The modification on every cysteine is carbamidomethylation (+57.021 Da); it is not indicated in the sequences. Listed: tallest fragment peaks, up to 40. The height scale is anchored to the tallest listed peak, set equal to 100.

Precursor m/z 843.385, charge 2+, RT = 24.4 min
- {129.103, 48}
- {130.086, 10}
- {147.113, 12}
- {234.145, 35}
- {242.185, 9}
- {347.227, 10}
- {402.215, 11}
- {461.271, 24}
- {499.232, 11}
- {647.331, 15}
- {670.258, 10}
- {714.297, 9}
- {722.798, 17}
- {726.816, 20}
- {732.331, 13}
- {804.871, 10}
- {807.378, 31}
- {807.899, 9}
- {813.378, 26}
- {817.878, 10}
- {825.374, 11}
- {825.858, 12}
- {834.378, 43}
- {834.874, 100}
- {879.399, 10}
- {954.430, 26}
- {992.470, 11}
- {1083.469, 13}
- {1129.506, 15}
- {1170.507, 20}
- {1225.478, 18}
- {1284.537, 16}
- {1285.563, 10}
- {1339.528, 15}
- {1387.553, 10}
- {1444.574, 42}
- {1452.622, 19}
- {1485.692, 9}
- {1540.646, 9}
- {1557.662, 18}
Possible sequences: {"KLCNSEFCGENLSK": 0.99}
Modified residues: only the fixed ones
Calculated mass: 1684.7549 Da
Neutral mass: 1684.755 Da
Annotated peaks: y1-H2O at 129.10; y1-NH3 at 130.09; y1 at 147.11; y2 at 234.15; b2 at 242.19; y3 at 347.23; b3 at 402.22; y4 at 461.27; b4-NH3 at 499.23; y6 at 647.33; y12^2+ at 722.80; b12^2+ at 726.82; b6 at 732.33; prec-H2O^2+ at 834.38; prec-NH3^2+ at 834.87; b7 at 879.40; y8 at 954.43; y9 at 1083.47; y10 at 1170.51; b10 at 1225.48; y11 at 1284.54; b11 at 1339.53; y12 at 1444.57; b12 at 1452.62; y13-NH3 at 1540.65; y13 at 1557.66

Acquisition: Sample details: run type: standard. MS/MS fragmentation: HCD. These are synthetic peptides, not a digest.